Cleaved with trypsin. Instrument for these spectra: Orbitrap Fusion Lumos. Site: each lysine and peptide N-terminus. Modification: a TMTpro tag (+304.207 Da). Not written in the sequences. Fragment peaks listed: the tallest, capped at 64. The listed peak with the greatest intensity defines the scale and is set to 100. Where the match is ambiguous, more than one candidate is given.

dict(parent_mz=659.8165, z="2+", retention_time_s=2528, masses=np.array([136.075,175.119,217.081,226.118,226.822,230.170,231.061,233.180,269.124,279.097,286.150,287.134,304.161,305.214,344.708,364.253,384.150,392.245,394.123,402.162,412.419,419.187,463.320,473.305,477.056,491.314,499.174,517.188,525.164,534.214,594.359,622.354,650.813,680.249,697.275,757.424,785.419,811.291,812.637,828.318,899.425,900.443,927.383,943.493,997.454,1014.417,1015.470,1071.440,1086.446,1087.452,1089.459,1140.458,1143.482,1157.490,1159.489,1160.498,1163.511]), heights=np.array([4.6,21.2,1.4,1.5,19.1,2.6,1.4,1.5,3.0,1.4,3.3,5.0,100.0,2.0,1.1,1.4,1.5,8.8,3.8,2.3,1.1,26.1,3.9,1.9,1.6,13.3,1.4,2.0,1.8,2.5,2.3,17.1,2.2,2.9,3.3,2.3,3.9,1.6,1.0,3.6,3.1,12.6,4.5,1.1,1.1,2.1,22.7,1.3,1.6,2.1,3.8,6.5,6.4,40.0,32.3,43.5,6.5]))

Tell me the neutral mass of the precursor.
Subtract 1.00728 from the m/z and multiply the result by 2: 1317.618 Da.

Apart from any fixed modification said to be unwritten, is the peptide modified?
Negative.

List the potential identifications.
SVMYDDER
Confidence: 99%

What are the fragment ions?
{"136.075": "imm Y", "175.119": "y1", "231.061": "int(DD)", "279.097": "int(YD)", "286.150": "y2-H2O", "287.134": "y2-NH3", "304.161": "y2", "305.214": "tag ion", "364.253": "a1", "392.245": "b1", "394.123": "int(YDD)", "402.162": "y3-NH3", "419.187": "y3", "463.320": "a2", "473.305": "b2-H2O", "491.314": "b2", "517.188": "y4-NH3", "525.164": "int(MYDD)", "534.214": "y4", "594.359": "a3", "622.354": "b3", "650.813": "p-H2O^2", "680.249": "y5-NH3", "697.275": "y5", "757.424": "a4", "785.419": "b4", "811.291": "y6-NH3", "828.318": "y6", "900.443": "b5", "927.383": "y7", "997.454": "b6-H2O", "1015.470": "b6"}

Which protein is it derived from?
PLD phosphodiesterase domain-containing protein (Bd1257, Q6MNJ6), residues 27 to 34.

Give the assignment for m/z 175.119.
Ion y1 is the peak at m/z 175.119: the last residue (R), charge 1+.

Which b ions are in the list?
b1, b2, b3, b4, b5 and b6.

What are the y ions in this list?
y1, y2, y3, y4, y5, y6 and y7.